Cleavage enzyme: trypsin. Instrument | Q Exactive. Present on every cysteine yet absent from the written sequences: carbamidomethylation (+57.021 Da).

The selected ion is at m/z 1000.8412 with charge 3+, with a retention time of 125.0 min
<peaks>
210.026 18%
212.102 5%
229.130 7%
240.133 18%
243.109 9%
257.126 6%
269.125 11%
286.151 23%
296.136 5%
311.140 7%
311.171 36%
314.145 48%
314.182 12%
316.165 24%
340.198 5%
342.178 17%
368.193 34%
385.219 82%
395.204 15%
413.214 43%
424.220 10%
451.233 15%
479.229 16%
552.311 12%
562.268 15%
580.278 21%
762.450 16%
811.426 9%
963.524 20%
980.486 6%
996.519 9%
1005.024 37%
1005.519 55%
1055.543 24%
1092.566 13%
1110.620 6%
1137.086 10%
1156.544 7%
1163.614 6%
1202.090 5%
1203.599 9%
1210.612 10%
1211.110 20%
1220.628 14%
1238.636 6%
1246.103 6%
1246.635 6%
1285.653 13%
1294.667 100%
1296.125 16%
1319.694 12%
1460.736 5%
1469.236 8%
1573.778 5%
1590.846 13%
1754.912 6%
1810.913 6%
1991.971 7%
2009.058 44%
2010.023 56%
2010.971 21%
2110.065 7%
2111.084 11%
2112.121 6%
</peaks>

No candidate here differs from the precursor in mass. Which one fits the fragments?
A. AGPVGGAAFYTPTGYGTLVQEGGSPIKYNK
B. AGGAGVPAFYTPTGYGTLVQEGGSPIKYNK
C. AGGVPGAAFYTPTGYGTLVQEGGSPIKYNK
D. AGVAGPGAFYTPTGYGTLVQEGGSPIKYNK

Best fit: B
Matching the b and y ions to the spectrum gives 15 for A, 19 for B, 15 for C and 15 for D.

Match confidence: high, 99%
Assigned peaks: a4 (229.130), internal-GGAG (243.109), b4 (257.126), a5 (286.151), b5-H2O (296.136), internal-FY (311.140), b5 (314.145), internal-PAF (316.165), a6 (385.219), b6-H2O (395.204), b6 (413.214), y3 (424.220), internal-PAFY (479.229), y4 (552.311), internal-PAFYT (580.278), y6 (762.450), y9 (963.524), y19-NH3²⁺ (996.519), y19²⁺ (1005.024), y19²⁺ isotope (1005.519), y20²⁺ (1055.543), y10 (1092.566), y21²⁺ (1137.086), y22-NH3²⁺ (1202.090), y11-NH3 (1203.599), y22²⁺ (1210.612), y22²⁺ isotope (1211.110), y11 (1220.628), y24-H2O²⁺ (1285.653), y24²⁺ (1294.667), y12 (1319.694), y15 (1590.846), y17 (1810.913), y19 (2009.058), y20 (2110.065), y20 isotope (2111.084)